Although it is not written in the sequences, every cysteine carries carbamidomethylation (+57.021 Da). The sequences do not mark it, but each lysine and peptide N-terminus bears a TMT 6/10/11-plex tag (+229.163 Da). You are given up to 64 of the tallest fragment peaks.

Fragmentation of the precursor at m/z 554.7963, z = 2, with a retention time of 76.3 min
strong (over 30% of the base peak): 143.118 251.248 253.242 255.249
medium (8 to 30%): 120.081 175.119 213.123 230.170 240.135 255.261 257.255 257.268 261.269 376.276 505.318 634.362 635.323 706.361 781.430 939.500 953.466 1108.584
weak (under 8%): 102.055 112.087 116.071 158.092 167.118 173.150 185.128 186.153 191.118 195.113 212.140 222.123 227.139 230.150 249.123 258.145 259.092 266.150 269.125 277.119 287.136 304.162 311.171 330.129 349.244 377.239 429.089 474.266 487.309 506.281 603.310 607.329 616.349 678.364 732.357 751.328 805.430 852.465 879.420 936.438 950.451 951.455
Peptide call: FEEAVER [firm]
Formula: C46[13C]4H78N11[15N]O16
Bond coverage: 6 of 6
Protein match: Coatomer subunit alpha (A0A3Q2DRP1)
Protein positions: 1020-1026
Protein's organism: Cyprinodon variegatus
Observed mass: 1107.578 Da
Stretches of unproven order: none
What each peak is: whole tag 230.17 | y_1 175.12 | b_3 635.32 | precursor 1108.58 | F immonium 120.08 | b_4 706.36 | b_2 506.28 | y_4 474.27 | a_4 678.36 | E immonium 102.06 | y_6 732.36 | b_5 805.43 | y_2-NH3 287.14 | y_5 603.31 | a_3 607.33 | y_1-NH3 158.09 | y_2 304.16 | R-NH3 immonium 112.09 | b_1 377.24 | a_1 349.24

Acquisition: Sample origin: Cyprinodon variegatus. Sample details: run type: fraction series; material: liver; sex: male; TMT mix: 5 ethinyl estradiol 100 ng/L pools and 5 solvent control (DMSO) pools; time: 7 days exposure. Enzyme used for proteolysis: trypsin. Instrument for these spectra: LTQ Orbitrap Elite.